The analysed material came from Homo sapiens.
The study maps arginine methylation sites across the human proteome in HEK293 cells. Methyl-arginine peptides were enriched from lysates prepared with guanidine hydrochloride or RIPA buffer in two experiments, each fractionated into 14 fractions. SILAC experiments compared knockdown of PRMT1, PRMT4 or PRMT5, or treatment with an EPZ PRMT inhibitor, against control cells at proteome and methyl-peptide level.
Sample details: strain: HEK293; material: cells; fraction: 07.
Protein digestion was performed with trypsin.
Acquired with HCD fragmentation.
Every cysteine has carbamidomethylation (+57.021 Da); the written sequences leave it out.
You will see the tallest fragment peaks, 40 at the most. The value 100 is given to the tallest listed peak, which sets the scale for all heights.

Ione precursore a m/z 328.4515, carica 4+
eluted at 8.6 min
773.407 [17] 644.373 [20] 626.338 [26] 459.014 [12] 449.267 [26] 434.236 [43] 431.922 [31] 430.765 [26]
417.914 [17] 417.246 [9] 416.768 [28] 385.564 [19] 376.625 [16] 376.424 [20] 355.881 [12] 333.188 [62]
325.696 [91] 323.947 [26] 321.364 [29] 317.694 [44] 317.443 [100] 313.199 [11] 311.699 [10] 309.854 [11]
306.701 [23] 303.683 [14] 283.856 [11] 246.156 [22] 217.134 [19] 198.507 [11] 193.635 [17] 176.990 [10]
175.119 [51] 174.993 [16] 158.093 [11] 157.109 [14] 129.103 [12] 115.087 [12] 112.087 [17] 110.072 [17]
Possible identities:
1. RRTPRPLTSAR (prob. 0.99)
Formula: C54H99N23O15
Theoretical neutral mass: 1309.7691 Da
From protein: Ribosomal RNA processing protein 1 homolog A (RRP1, P56182)
Location: 434-444
Organism: Homo sapiens
Observed mass: 1309.777 Da
What each peak is:
773.407 [17][?] 644.373 [20][y6] 626.338 [26][?] 459.014 [12][?] 449.267 [26][y8^2+] 434.236 [43][y4] 431.922 [31][?] 430.765 [26][b7-NH3^2+]
417.914 [17][?] 417.246 [9][?] 416.768 [28][?] 385.564 [19][y10^3+] 376.625 [16][?] 376.424 [20][?] 355.881 [12][b9^3+] 333.188 [62][y3]
325.696 [91][b5-NH3^2+] 323.947 [26][precursor-H2O^4+] 321.364 [29][?] 317.694 [44][?] 317.443 [100][?] 313.199 [11][?] 311.699 [10][?] 309.854 [11][?]
306.701 [23][?] 303.683 [14][?] 283.856 [11][?] 246.156 [22][y2] 217.134 [19][?] 198.507 [11][?] 193.635 [17][?] 176.990 [10][?]
175.119 [51][y1] 174.993 [16][?] 158.093 [11][y1-NH3] 157.109 [14][b2^2+] 129.103 [12][?] 115.087 [12][?] 112.087 [17][immonium R-NH3] 110.072 [17][?]